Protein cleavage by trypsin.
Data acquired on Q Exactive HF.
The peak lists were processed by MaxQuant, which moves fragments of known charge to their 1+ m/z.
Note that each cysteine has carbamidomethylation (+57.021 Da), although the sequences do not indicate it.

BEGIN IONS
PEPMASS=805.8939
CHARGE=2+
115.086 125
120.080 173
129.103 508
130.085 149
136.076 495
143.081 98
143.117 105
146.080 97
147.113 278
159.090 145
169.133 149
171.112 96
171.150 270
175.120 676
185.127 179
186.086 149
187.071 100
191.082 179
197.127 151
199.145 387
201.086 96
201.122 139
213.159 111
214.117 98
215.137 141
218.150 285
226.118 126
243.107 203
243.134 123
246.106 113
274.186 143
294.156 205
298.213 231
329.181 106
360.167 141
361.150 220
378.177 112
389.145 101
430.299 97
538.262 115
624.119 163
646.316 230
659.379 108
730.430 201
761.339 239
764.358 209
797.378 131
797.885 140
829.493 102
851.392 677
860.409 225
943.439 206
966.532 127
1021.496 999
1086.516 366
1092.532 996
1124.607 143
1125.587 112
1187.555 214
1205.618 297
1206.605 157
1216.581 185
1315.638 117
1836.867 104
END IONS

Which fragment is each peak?
175.120 [y1 +R] | 538.262 [y4 +AYE] | 764.358 [y6 +PE] | 851.392 [y7 +S] | 1021.496 [y9 +GI] | 1092.532 [y10 +A] | 1205.618 [y11 +L] | 186.086 [b2 +AN] | 243.107 [b3 +G] | 389.145 [b4-17] | 797.378 [parent-17^2] | 329.181 [internal AGIS] | 136.076 [immonium Y] | 797.885 [parent-17^2 isotope]

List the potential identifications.
ANGYLAGISPEAYER 99%